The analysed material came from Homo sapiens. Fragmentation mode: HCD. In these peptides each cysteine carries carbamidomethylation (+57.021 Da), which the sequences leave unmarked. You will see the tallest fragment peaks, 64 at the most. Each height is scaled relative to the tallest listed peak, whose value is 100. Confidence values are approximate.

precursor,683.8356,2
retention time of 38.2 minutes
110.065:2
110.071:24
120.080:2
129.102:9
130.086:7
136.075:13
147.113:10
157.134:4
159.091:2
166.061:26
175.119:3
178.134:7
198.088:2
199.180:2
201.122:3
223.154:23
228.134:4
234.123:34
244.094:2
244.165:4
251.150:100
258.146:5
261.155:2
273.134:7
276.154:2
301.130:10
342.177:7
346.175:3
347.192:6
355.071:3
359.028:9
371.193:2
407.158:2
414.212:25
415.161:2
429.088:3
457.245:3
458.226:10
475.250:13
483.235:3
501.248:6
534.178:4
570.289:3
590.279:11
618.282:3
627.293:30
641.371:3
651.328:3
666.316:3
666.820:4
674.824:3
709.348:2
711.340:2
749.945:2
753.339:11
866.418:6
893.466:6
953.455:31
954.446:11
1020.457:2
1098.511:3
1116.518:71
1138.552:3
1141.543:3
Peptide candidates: {"LHYSLYDQAEK": 0.99}
Modified residues: none
Calculated monoisotopic mass: 1365.6565 Da
Error: +0.1 ppm
Share of listed intensity explained: 72%
From protein: 26S proteasome non-ATPase regulatory subunit 3 (PSMD3, O43242)
Protein's organism: Homo sapiens
Order not fixed by the main ion series: none
Peak assignments: 147.113 -> y1, 276.154 -> y2, 347.192 -> y3, 475.250 -> y4, 590.279 -> y5, 753.339 -> y6, 866.418 -> y7, 953.455 -> y8, 1116.518 -> y9, 627.293 -> y10(2+), 251.150 -> b2, 414.212 -> b3, 501.248 -> b4, 129.102 -> y1-H2O, 130.086 -> y1-NH3, 258.146 -> y2-H2O, 458.226 -> y4-NH3, 1098.511 -> y9-H2O, 618.282 -> y10-H2O(2+), 483.235 -> b4-H2O, 223.154 -> a2, 674.824 -> precursor-H2O(2+), 201.122 -> int. SL, 244.094 -> int. DQ, 273.134 -> int. HY-CO, 301.130 -> int. HY, 407.158 -> int. YDQ, 110.071 -> Imm-H, 136.075 -> Imm-Y